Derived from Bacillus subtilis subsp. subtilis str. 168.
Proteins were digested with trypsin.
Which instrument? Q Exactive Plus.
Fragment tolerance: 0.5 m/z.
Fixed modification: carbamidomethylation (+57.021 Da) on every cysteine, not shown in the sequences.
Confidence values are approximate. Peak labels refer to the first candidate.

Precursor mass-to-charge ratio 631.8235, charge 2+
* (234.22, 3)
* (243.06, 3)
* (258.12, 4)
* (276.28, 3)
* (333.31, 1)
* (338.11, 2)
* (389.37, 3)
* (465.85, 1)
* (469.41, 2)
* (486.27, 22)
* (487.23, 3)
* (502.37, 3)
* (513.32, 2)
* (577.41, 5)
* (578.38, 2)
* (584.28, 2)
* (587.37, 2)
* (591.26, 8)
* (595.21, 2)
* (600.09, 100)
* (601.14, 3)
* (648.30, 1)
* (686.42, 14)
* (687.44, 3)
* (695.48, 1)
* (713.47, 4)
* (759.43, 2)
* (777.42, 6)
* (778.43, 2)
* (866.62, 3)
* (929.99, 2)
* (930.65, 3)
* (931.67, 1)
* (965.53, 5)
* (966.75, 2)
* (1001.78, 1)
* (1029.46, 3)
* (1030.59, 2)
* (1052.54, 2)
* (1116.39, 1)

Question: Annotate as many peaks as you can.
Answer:
ion	m/z
y2 +SK	234.22
y3 +V	333.31
y5 +PM(ox)	577.41
y7 +EA	777.42
y7^2	389.37
b4	486.27
b6 +EA	686.42
b8 +PM(ox)	930.65
b9 +V	1029.46
y7-18	759.43
b4 isotope	487.23
y5 isotope	578.38
b6 isotope	687.44
y7 isotope	778.43
b8 isotope	931.67
b9 isotope	1030.59

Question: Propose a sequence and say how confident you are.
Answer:
* RLTDEAPM(ox)VSK (99%)

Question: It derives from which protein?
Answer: DEAD-box ATP-dependent RNA helicase CshA (cshA, P96614), residues 433 to 443.

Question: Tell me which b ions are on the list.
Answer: b4, b6, b8 and b9.